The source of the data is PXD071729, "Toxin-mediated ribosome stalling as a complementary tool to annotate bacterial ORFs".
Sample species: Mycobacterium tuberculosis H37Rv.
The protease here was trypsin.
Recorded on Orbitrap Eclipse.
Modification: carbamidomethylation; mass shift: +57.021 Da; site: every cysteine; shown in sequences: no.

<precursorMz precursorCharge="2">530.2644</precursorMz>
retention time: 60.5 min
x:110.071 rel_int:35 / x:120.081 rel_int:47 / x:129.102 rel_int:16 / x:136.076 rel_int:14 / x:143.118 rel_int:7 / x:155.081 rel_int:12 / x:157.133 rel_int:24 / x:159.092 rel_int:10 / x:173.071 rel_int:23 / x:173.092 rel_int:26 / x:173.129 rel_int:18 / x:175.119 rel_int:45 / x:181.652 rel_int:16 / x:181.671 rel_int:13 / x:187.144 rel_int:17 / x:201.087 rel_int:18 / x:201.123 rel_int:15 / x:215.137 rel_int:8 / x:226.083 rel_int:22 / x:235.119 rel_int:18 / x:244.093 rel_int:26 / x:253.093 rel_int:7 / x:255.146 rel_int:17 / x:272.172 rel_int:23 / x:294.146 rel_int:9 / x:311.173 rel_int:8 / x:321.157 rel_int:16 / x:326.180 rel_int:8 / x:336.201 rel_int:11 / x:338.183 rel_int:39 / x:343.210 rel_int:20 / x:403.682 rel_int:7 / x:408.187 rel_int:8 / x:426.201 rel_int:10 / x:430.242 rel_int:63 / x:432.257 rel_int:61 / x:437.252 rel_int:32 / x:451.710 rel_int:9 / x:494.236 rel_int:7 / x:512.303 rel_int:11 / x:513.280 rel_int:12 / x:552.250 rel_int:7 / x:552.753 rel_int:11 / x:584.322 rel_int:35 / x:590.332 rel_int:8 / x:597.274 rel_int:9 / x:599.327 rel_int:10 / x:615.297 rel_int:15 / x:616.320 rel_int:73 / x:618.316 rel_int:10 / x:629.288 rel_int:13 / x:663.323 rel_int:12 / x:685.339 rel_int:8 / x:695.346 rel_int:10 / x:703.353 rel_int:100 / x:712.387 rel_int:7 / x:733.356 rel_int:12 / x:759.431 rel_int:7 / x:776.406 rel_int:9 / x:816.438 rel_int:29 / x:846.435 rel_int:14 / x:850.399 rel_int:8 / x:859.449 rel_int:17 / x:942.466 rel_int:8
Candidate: ENLSWSAPR
Est. probability: 99%
Modified residues: none | Chemical formula: C46H70N14O15 | Precursor mass error: -0.2 ppm | Explained intensity: 37% | Cleavages seen: 7 of 8 | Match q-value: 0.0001 | Source protein: Pup deamidase/depupylase (dop, P9WNU9) | Position in protein: 379-387 | Precursor neutral mass: 1058.514 Da | Order not shown by the fragments: E1-N2
Fragment annotation:
- 703.353: y6
- 616.320: y5
- 430.242: y4
- 175.119: y1
- 816.438: y7
- 244.093: b2
- 272.172: y2
- 226.083: b2-18
- 343.210: y3
- 255.146: y2-17
- 159.092: Imm-W
- 426.201: b4-18
- 685.339: y6-18
- 326.180: y3-17